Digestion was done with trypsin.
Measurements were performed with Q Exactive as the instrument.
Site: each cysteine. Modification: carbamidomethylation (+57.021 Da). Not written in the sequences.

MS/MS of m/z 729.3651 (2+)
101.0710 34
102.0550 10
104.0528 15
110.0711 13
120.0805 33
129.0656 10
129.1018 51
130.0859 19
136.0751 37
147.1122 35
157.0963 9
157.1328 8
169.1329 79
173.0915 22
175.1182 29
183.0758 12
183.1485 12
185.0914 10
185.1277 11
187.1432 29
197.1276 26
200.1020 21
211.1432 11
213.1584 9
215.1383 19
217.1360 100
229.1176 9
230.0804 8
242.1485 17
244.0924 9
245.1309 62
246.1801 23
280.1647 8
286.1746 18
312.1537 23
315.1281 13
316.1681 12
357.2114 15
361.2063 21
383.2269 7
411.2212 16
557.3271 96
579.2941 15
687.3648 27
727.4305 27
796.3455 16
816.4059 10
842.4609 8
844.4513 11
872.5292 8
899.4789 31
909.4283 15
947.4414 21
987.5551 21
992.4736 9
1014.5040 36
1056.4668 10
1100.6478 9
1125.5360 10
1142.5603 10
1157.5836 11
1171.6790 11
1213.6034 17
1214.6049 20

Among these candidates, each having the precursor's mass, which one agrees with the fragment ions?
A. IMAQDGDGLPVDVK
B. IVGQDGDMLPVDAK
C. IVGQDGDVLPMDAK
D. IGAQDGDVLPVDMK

IMAQDGDGLPVDVK, listed as A. Matches among the b and y ions: 12 for A, 2 for B, 2 for C and 2 for D.

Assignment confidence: 90%
Ions assigned: immonium Q (101.07); immonium M (104.05); y1-H2O (129.10); y1-NH3 (130.09); y1 (147.11); a2 (217.14); b2 (245.13); y2 (246.18); int(PVD) (312.15); int(AQD) (315.13); b3 (316.17); y3 (361.21); int(PVDV) (411.22); y5 (557.33); y7 (727.43); y8 (842.46); y9 (899.48); y10 (1014.50); y11-NH3 (1125.54); y11 (1142.56); y12 (1213.60); y12 M+1 (1214.60)